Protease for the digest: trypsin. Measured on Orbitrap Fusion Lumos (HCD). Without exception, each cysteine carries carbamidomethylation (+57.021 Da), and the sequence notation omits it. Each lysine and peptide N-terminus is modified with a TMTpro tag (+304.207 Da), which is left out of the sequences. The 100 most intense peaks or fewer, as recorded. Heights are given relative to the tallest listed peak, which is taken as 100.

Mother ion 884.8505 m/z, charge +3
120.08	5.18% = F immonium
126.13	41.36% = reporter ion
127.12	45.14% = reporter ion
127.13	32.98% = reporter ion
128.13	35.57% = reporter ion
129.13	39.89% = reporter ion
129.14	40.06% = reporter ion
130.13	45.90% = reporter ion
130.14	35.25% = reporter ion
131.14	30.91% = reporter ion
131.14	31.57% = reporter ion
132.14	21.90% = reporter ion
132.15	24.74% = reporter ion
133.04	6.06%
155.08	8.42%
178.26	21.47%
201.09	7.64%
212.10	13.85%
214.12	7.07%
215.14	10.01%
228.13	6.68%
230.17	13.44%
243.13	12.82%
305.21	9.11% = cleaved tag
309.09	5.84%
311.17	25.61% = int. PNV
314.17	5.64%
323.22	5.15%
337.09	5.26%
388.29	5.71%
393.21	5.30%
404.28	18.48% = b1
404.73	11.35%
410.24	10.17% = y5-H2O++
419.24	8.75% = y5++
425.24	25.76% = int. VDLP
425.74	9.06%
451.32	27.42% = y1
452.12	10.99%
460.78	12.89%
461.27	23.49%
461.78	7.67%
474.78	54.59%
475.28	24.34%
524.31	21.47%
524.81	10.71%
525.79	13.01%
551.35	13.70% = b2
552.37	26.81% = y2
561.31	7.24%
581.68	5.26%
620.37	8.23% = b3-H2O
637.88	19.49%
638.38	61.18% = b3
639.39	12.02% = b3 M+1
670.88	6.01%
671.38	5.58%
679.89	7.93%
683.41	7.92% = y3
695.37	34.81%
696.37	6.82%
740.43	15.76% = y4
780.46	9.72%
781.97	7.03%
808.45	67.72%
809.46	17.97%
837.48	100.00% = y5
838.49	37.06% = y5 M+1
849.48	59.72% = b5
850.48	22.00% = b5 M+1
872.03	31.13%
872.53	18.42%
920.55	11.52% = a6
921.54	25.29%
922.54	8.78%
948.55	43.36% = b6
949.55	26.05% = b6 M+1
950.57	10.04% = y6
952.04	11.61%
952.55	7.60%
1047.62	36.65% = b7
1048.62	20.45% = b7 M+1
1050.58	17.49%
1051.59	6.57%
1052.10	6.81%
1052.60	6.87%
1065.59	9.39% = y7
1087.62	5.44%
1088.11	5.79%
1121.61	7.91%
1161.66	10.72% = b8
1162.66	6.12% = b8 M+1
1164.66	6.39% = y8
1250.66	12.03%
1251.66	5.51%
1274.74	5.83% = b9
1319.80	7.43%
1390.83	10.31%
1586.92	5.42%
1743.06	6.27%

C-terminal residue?
Lysine (K).

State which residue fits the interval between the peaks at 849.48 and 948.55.
A difference of 99.07 is observed; it matches valine (V), residue mass 99.07.

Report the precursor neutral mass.
Mass (neutral) 2651.530 Da, computed as (m/z − 1.00728) × 3.

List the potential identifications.
VFSPNVVNLTLVDLPGMTK (secure, 99%)

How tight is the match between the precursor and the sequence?
We calculate m/z 884.8479, so the error is +3.0 ppm.

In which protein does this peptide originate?
Dynamin-1-like protein (Dnm1l, Q8K1M6), residues 134 to 152.

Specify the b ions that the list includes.
b1, b2, b3, b5, b6, b7, b8 and b9.

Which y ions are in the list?
y1, y2, y3, y4, y5, y6, y7 and y8.